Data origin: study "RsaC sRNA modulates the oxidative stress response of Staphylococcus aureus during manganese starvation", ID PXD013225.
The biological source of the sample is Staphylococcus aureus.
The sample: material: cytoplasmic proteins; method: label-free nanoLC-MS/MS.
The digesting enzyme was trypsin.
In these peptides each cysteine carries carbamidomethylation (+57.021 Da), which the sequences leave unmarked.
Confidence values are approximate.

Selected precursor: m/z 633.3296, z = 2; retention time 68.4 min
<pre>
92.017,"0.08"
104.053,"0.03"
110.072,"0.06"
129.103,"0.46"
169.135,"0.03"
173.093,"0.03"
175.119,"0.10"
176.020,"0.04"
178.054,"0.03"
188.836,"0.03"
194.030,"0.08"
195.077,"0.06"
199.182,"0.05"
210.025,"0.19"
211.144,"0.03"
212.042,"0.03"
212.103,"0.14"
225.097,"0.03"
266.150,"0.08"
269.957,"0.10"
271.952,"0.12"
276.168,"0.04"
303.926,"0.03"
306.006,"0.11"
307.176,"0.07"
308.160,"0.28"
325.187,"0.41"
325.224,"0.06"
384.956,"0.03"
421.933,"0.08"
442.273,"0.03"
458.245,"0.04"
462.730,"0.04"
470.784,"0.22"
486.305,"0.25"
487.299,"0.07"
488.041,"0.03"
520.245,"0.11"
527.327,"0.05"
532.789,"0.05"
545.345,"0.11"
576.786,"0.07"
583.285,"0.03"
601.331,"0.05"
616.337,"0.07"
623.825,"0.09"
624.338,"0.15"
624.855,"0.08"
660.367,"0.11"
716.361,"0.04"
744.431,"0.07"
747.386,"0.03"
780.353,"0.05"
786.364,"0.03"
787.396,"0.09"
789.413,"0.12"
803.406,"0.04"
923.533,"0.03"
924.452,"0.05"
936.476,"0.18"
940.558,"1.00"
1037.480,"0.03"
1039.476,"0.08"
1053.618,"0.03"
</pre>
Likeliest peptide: ILDHADDPTLR, 99%
PTMs: none; Calculated monoisotopic mass: 1264.6412 Da; Error: +2.7 ppm; Explained intensity: 16%; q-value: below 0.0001; Taxon: Staphylococcus aureus; Neutral mass: 1264.645 Da
Assigned peaks: {"110.072": "immonium H", "175.119": "y1", "199.182": "a2", "462.730": "y8++", "486.305": "y4", "520.245": "y9++", "576.786": "y10++", "601.331": "y5", "716.361": "y6", "780.353": "b7", "787.396": "y7", "924.452": "y8", "1039.476": "y9"}